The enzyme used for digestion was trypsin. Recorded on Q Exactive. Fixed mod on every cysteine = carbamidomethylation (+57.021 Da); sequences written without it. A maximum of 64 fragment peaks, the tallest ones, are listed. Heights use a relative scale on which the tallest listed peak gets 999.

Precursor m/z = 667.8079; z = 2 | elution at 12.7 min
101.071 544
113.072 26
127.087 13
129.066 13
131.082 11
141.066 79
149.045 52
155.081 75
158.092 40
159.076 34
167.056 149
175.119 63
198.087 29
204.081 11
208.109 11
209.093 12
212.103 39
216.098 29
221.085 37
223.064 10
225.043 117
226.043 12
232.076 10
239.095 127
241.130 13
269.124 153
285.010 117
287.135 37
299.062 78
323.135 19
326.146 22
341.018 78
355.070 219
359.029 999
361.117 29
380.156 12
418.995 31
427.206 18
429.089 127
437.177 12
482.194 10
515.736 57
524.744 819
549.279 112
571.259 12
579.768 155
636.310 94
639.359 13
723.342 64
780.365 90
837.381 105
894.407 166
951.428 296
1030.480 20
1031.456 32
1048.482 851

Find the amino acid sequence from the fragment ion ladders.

The neutral mass of the precursor (m/z 667.8079, 2+) is 1333.601 Da.

Beginning at water plus a proton (19.018), read the y ions from the C-terminus:
y1 175.119: +156.101 = R
y 549.279: +374.160 = unidentified residues
y 636.310: +87.031 = S
y 723.342: +87.032 = S
y 780.365: +57.023 = G
y 837.381: +57.016 = G
y 894.407: +57.026 = G
y 951.428: +57.021 = G
y 1048.482: +97.054 = P
Last y ion to whole peptide (MH+): 286.13 = unidentified residues

With a proton (1.007) as the starting point, the b ladder from the N-terminus reads:
b2 159.076: +158.069 = perhaps A + S, or G + T (order unknown)
b3 287.135: +128.059 = Q

These steps get as far as <158.069>QPGGGGSS<374.160>R, leaving the gaps open.

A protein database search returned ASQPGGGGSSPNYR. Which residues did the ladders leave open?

158.069: AS, 158.069 by calculation
374.160: PNY, 374.159 by calculation
The peptide's calculated mass is 1333.601 Da.

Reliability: very strong, 99%
Annotated peaks: 175.119 [y1] | 549.279 [y4] | 636.310 [y5] | 723.342 [y6] | 780.365 [y7] | 837.381 [y8] | 894.407 [y9] | 951.428 [y10] | 1048.482 [y11] | 524.744 [y11 2+] | 159.076 [b2] | 287.135 [b3] | 158.092 [y1-NH3] | 1031.456 [y11-NH3] | 515.736 [y11-H2O 2+] | 579.768 [y12-H2O 2+] | 141.066 [b2-H2O] | 269.124 [b3-H2O] | 131.082 [a2] | 127.087 [int(PG-CO)] | 155.081 [int(PG)] | 198.087 [int(SQ-H2O)] | 212.103 [int(PN)] | 216.098 [int(SQ)] | 326.146 [int(PGGGG)] | 101.071 [imm(Q)]